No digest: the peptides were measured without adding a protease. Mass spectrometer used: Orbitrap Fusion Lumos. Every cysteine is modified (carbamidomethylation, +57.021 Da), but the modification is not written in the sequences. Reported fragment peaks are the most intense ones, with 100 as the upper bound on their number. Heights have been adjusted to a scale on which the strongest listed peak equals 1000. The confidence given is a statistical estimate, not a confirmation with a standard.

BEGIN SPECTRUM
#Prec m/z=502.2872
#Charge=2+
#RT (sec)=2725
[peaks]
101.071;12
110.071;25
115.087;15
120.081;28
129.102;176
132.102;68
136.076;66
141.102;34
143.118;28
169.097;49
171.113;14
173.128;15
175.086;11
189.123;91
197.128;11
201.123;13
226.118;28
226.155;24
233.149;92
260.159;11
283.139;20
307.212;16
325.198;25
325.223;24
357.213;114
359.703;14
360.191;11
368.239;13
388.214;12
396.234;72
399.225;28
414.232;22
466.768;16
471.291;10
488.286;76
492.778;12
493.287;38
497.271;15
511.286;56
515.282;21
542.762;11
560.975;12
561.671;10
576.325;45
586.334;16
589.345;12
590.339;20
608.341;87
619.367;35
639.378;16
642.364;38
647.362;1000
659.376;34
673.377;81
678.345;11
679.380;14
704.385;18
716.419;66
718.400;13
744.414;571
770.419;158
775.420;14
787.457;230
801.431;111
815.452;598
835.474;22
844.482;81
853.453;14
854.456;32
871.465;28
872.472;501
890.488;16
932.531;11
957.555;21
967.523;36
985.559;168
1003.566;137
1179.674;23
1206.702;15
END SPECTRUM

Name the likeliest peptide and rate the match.
APRAPPGPAGL (near certain)

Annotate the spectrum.
647.362	b7+
815.452	b9+
744.414	b8+
872.472	b10+
787.457	a9+
1003.566	p+
357.213	y4+
189.123	y2+
608.341	y7+
844.482	a10+
396.234	b4+
132.102	y1+
716.419	a8+
511.286	y6+
169.097	b2+
576.325	internal PRAPPG
493.287	b5+
619.367	a7+
141.102	a2+
854.456	b10-H2O+
399.225	b9-H2O++
226.118	internal GPA
325.198	b3+
414.232	y5+
835.474	y9+
283.139	internal GPAG
590.339	b6+
466.768	y10++
171.113	y2-H2O+
679.380	y8+
368.239	a4+
932.531	y10+
260.159	y3+
Likely co-fragmented peptide: KPVYPGQTL, 2+, precursor 501.78. Ions: b2+ 226.155, y2+ 233.149, b3+ 325.223, b4+ 488.286, y5+ 515.282, b6+ 642.364, y6+ 678.345, b7+ 770.419, b8+ 871.465